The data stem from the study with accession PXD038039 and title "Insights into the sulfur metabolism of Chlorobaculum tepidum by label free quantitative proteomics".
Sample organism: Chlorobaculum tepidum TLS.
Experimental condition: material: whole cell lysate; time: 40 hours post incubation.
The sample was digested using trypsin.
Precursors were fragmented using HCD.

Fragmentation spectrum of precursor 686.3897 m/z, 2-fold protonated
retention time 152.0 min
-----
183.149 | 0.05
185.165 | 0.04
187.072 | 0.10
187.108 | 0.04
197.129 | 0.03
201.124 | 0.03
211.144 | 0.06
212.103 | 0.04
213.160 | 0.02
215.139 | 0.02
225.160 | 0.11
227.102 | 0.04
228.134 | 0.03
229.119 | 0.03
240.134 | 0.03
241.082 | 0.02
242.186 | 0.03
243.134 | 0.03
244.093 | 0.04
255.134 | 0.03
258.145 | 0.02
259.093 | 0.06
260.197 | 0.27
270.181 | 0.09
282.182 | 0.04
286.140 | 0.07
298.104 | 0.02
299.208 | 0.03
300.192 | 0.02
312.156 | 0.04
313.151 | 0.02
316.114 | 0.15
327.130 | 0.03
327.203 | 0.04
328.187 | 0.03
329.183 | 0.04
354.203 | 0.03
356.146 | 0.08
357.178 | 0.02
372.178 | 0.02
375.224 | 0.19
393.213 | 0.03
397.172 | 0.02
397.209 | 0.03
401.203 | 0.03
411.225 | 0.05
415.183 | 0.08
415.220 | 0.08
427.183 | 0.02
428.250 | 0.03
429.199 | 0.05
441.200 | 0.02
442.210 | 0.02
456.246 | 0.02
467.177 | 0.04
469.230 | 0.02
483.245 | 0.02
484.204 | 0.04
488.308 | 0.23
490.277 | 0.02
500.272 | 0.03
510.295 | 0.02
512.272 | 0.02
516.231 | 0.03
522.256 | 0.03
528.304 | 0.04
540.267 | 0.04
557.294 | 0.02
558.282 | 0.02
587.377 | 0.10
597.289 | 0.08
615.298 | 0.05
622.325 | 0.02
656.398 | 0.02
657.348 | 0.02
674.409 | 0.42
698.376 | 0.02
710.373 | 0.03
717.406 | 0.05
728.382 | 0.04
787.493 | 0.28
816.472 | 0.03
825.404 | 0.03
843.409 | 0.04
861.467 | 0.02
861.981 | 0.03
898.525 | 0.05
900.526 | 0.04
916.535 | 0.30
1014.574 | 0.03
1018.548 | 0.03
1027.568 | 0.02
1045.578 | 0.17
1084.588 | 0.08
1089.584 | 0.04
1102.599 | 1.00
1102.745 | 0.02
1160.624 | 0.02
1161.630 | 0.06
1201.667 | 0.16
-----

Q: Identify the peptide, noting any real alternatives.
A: GLVGEEISVLDLK (0.99)

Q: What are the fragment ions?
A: 185.165 = int(LV-CO), 187.072 = int(GE), 187.108 = int(SV), 201.124 = int(IS), 213.160 = int(LV), 215.139 = int(EI-CO), 229.119 = int(LD), 241.082 = int(EE-H2O), 242.186 = a3, 243.134 = int(EI), 259.093 = int(EE), 260.197 = y2, 270.181 = b3, 282.182 = int(ISV-H2O), 286.140 = int(VGE), 298.104 = int(GEE-H2O), 299.208 = a4, 300.192 = int(ISV), 316.114 = int(GEE), 327.203 = b4, 328.187 = int(VLD), 372.178 = int(EEI), 375.224 = y3, 415.183 = int(VGEE), 415.220 = int(SVLD), 428.250 = a5, 429.199 = int(GEEI), 456.246 = b5, 488.308 = y4, 587.377 = y5, 656.398 = y6-H2O, 674.409 = y6, 698.376 = b7, 787.493 = y7, 898.525 = y8-H2O, 916.535 = y8, 1027.568 = y9-H2O, 1045.578 = y9, 1084.588 = y10-H2O, 1102.599 = y10, 1201.667 = y11

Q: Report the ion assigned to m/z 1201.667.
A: The peak at m/z 1201.667 comes from y11, that is, the last 11 residues (VGEEISVLDLK), charge 1+.